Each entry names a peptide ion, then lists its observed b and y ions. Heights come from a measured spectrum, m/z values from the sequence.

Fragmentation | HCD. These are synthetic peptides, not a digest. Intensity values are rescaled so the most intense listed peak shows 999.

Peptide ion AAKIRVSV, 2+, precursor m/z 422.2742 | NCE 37
• 118.086 → 70 [y1]
• 143.081 → 140 [b2]
• 205.118 → 100 [y2]
• 270.684 → 70 [b5(2+)]
• 271.176 → 20 [b3]
• 304.187 → 20 [y3]
• 351.237 → 170 [y6(2+)]
• 384.261 → 30 [b4]
• 386.756 → 90 [y7(2+)]
• 460.288 → 280 [y4]
• 540.362 → 40 [b5]
• 573.372 → 999 [y5]
• 701.467 → 450 [y6]
• 772.504 → 120 [y7]

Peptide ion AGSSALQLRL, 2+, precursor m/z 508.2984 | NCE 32
• 129.066 → 200 [b2]
• 132.102 → 20 [y1]
• 216.098 → 110 [b3]
• 288.203 → 180 [y2]
• 303.130 → 50 [b4]
• 321.719 → 50 [y5(2+)]
• 374.167 → 70 [b5]
• 400.753 → 20 [y7(2+)]
• 401.287 → 300 [y3]
• 487.251 → 20 [b6]
• 529.346 → 839 [y4]
• 615.310 → 10 [b7]
• 642.430 → 999 [y5]
• 713.467 → 709 [y6]
• 800.499 → 490 [y7]
• 887.531 → 220 [y8]
• 944.552 → 170 [y9]

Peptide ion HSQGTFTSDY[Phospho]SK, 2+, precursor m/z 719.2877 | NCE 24
• 147.113 → 140 [y1]
• 225.098 → 999 [b2]
• 234.145 → 220 [y2]
• 353.157 → 250 [b3]
• 410.178 → 40 [b4]
• 477.174 → 340 [y3]
• 511.226 → 60 [b5]
• 592.201 → 140 [y4]
• 650.758 → 300 [y11(2+)]
• 658.294 → 160 [b6]
• 679.233 → 210 [y5]
• 759.342 → 70 [b7]
• 780.281 → 250 [y6]
• 927.350 → 250 [y7]
• 961.401 → 290 [b9]
• 1028.397 → 150 [y8]
• 1085.419 → 579 [y9]
• 1204.431 → 180 [b10]
• 1213.477 → 260 [y10]
• 1291.463 → 140 [b11]
• 1300.509 → 629 [y11]

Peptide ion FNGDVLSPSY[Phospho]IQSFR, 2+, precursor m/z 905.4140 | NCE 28
• 175.119 → 30 [y1]
• 262.119 → 40 [b2]
• 319.140 → 20 [b3]
• 322.187 → 30 [y2]
• 409.219 → 60 [y3]
• 434.167 → 80 [b4]
• 533.235 → 40 [b5]
• 537.278 → 50 [y4]
• 539.242 → 50 [y8(2+)]
• 582.758 → 30 [y9(2+)]
• 646.320 → 20 [b6]
• 650.362 → 40 [y5]
• 733.352 → 10 [b7]
• 893.392 → 20 [y6]
• 980.424 → 50 [y7]
• 1077.476 → 999 [y8]
• 1164.509 → 939 [y9]
• 1277.593 → 430 [y10]
• 1376.661 → 70 [y11]
• 1491.688 → 10 [y12]
• 1548.709 → 30 [y13]

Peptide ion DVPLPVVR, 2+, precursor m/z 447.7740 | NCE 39
• 175.119 → 140 [y1]
• 215.103 → 30 [b2]
• 235.658 → 140 [y4(2+)]
• 274.187 → 50 [y2]
• 373.256 → 50 [y3]
• 470.309 → 999 [y4]
• 583.393 → 90 [y5]
• 680.445 → 380 [y6]

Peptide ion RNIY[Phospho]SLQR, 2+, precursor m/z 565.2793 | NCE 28
• 175.119 → 859 [y1]
• 271.151 → 300 [b2]
• 303.178 → 260 [y2]
• 384.235 → 110 [b3]
• 416.262 → 40 [y3]
• 503.294 → 130 [y4]
• 627.265 → 210 [b4]
• 714.297 → 300 [b5]
• 746.323 → 150 [y5]
• 827.381 → 639 [b6]
• 859.407 → 430 [y6]
• 955.440 → 999 [b7]
• 973.450 → 599 [y7]